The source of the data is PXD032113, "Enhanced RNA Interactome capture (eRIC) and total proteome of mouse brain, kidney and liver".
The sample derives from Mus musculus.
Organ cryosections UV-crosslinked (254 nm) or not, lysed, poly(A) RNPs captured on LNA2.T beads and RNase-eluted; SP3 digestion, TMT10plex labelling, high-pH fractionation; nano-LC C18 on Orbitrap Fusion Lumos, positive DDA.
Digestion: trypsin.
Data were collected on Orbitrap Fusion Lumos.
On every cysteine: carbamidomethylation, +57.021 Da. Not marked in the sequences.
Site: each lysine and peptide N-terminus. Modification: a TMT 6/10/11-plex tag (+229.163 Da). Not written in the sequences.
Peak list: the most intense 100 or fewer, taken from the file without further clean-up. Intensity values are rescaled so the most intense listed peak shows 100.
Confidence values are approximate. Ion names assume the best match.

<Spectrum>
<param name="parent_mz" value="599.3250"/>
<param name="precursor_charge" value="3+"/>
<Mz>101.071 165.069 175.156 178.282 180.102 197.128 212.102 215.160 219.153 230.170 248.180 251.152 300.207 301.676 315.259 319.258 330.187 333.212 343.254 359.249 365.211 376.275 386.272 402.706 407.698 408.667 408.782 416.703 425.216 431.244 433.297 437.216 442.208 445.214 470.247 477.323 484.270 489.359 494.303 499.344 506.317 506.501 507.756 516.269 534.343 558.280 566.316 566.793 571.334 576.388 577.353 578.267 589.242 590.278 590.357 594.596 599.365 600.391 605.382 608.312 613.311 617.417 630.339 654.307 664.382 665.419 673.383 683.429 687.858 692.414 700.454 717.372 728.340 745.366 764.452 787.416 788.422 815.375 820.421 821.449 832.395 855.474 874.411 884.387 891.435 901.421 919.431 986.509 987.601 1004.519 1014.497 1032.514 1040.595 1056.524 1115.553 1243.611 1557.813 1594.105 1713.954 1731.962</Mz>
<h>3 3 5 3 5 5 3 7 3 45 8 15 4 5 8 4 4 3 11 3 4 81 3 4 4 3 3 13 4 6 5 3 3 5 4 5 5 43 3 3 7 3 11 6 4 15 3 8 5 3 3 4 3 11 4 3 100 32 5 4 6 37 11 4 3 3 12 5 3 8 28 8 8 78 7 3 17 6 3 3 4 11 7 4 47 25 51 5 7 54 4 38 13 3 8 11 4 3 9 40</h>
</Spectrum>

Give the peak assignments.
376.275 [y1], 489.359 [y2], 617.417 [y3], 764.452 [y4], 386.272 [b1], 251.152 [b2^2], 630.339 [b3], 745.366 [b4], 832.395 [b5], 416.703 [b5^2], 919.431 [b6], 1032.514 [b7], 590.278 [b8^2], 654.307 [b9^2], 359.249 [y1-NH3], 700.454 [y4-CH4SO], 987.601 [y7-CH4SO], 484.270 [b2-NH3], 613.311 [b3-NH3], 728.340 [b4-NH3], 815.375 [b5-NH3], 407.698 [b5-H2O^2], 901.421 [b6-H2O], 1014.497 [b7-H2O], 507.756 [b7-H2O^2], 1115.553 [b8-CH4SO], 1243.611 [b9-CH4SO], 717.372 [a4], 891.435 [a6], 1004.519 [a7], 101.071 [immonium Q], 230.170 [tag ion]

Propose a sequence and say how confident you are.
- RDEDSSLM[+15.9949]QLK (99%)

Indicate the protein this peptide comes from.
Roquin-1 (Rc3h1, Q4VGL6), residues 260 to 270; it is shared, with other genes numbering 1.